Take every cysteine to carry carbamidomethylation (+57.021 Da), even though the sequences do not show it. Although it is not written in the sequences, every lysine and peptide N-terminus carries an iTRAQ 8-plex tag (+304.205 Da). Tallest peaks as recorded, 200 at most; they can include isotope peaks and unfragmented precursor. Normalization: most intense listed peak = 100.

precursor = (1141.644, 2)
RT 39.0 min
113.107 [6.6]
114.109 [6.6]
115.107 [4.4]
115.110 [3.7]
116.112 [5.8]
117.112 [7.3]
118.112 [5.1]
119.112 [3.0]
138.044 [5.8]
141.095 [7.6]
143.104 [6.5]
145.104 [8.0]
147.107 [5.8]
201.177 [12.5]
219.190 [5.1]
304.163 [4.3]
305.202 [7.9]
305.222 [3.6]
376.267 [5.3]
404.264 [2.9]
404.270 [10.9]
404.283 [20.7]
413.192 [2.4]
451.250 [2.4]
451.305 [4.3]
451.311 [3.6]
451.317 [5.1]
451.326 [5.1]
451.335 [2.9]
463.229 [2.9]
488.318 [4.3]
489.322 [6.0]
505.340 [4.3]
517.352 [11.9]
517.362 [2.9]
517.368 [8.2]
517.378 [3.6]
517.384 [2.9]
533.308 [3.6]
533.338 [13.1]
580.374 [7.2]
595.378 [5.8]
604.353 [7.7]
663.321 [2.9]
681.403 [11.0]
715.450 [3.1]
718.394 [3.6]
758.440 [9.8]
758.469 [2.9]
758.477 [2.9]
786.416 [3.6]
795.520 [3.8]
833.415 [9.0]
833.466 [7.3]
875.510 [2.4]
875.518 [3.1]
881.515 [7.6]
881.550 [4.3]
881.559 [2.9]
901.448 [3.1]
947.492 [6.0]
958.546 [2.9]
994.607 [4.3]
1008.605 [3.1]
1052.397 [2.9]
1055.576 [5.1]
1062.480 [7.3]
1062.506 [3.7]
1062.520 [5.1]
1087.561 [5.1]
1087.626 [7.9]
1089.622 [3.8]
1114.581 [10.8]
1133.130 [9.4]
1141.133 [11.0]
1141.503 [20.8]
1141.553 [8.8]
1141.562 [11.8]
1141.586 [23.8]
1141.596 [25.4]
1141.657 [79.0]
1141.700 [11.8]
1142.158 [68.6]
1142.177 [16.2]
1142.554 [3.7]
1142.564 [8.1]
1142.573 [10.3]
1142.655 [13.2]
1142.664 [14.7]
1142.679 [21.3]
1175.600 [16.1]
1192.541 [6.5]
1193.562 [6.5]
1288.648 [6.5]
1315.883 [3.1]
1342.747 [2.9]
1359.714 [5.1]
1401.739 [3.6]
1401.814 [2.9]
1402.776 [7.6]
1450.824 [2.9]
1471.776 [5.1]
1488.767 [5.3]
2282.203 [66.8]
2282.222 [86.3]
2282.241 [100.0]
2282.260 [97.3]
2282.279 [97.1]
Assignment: VEANDNDLLLSITEK (prob. 90%)
Modified residues: only the fixed ones | Chemical formula: C85[13C]14H168N24[15N]2O34 | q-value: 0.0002 | Neutral mass: 2281.273 Da
Peaks accounted for: 451.317 y1, 681.403 y3, 881.515 y5, 994.607 y6, 404.283 b1, 604.353 b3, 718.394 b4, 833.415 b5, 947.492 b6, 1062.506 b7, 1175.600 b8, 1288.648 b9, 1401.739 b10, 1488.767 b11, 1471.776 b11-NH3, 1133.130 parent-NH3 2+, 2282.241 parent, 113.107 reporter ion, 114.109 reporter ion, 115.107 reporter ion, 115.110 reporter ion, 116.112 reporter ion, 117.112 reporter ion, 118.112 reporter ion, 119.112 reporter ion

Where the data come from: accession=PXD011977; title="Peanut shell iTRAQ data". The sample was sourced from Arachis hypogaea. Experimental condition: run type: fraction series; material: shell; extract: high-pH reversed-phase peptide fraction; itraq channels: mixed treatment conditions. Protein digestion was performed with trypsin. Acquired on TripleTOF 5600.